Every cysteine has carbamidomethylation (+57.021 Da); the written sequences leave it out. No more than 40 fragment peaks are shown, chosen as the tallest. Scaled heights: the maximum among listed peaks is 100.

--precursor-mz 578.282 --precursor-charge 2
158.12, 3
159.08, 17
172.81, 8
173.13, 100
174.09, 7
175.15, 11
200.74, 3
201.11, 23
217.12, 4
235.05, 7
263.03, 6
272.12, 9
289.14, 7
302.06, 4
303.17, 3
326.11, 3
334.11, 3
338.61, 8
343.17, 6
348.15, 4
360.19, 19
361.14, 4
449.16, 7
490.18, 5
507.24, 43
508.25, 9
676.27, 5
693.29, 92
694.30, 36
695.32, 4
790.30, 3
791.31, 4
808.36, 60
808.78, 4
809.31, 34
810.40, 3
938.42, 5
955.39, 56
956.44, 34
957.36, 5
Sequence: SLFDWFANR 99%
Modified residues: none
Explained intensity: 83%
Backbone bonds with an ion: 7 of 8
Species: Trichodesmium erythraeum
Measured neutral mass: 1154.549 Da
What each peak is:
a2: 173.13
y5: 693.29
y6: 808.36
y7: 955.39
y4: 507.24
y5+i: 694.30
y7+i: 956.44
b2: 201.11
y3: 360.19
imm. W: 159.08
y1: 175.15
y2-17: 272.12
y4+i: 508.25
y2: 289.14
y3-17: 343.17
y5-17: 676.27
y4-17: 490.18
y7-17: 938.42
y6-17: 791.31
b3: 348.15
y3+i: 361.14
y6-18: 790.30
y1-17: 158.12

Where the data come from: The sample was taken from Trichodesmium erythraeum IMS101. Proteolytic enzyme: trypsin. Analysis was carried out on Orbitrap Fusion. The fragment scans are low resolution (about ±0.5 m/z).